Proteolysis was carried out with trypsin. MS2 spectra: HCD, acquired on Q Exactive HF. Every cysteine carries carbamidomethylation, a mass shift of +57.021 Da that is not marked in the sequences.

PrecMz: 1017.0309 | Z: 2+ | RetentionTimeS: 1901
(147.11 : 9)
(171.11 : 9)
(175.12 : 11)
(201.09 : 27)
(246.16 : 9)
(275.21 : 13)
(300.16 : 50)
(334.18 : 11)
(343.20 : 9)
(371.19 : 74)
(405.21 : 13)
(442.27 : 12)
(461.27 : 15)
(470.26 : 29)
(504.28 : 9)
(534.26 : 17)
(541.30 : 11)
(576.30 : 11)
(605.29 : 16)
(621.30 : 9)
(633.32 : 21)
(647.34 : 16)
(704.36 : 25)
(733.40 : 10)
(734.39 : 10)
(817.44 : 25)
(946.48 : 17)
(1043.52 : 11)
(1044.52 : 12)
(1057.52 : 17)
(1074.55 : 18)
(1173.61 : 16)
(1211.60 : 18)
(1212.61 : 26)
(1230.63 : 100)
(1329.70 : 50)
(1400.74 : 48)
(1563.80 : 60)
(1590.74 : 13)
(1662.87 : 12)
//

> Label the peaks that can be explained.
{"y1": 147.11, "y2": 275.21, "y4": 461.27, "y5": 576.30, "y6": 647.34, "y8": 817.44, "y9": 946.48, "y10": 1074.55, "y11": 1173.61, "y12": 1230.63, "y13": 1329.70, "y14": 1400.74, "y15": 1563.80, "y16": 1662.87, "b2": 201.09, "b3": 300.16, "b4": 371.19, "b5": 470.26, "b6": 633.32, "b7": 704.36, "y10-17": 1057.52, "y12-18": 1212.61, "a4": 343.20, "int. VA": 171.11, "int. AVY": 334.18, "int. AVYA": 405.21}

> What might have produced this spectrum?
{"AEVAVYAVGVQEGLADADKK": "99%"}

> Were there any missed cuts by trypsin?
Uncut after K19; total 1.

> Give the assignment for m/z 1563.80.
m/z 1563.80 = y15; the last 15 residues (YAVGVQEGLADADKK), charge 1+.

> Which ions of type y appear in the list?
y1, y2, y4, y5, y6, y8, y9, y10, y11, y12, y13, y14, y15 and y16.